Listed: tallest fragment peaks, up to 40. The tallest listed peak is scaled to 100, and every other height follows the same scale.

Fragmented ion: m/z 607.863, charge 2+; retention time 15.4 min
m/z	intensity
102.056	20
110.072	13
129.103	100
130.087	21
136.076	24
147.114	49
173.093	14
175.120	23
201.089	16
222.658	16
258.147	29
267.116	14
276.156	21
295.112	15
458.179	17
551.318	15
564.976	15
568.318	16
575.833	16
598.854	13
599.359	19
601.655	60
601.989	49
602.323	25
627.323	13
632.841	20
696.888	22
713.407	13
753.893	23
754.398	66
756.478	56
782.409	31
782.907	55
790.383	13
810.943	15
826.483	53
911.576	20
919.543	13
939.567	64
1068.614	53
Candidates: {"LGVARESLLEK": "99%"}
PTMs: none | Intensity explained: 43% | Organism: Acididesulfobacillus acetoxydans | Neutral mass: 1213.711 Da
Ions assigned: 102.06 is Imm-E, 129.10 is y1-H2O, 130.09 is y1-NH3, 147.11 is y1, 258.15 is y2-H2O, 276.16 is y2, 551.32 is y10(2+), 598.85 is precursor-H2O(2+), 599.36 is precursor-NH3(2+), 713.41 is b7, 826.48 is b8, 911.58 is a9, 939.57 is b9, 1068.61 is b10

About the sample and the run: The sample was sourced from Acididesulfobacillus acetoxydans. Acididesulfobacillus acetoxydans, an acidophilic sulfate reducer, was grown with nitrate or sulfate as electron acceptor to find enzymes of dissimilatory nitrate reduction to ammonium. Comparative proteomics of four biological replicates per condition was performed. For digestion, trypsin was used. Fragmentation was carried out by HCD, with Orbitrap Exploris 480 as the instrument.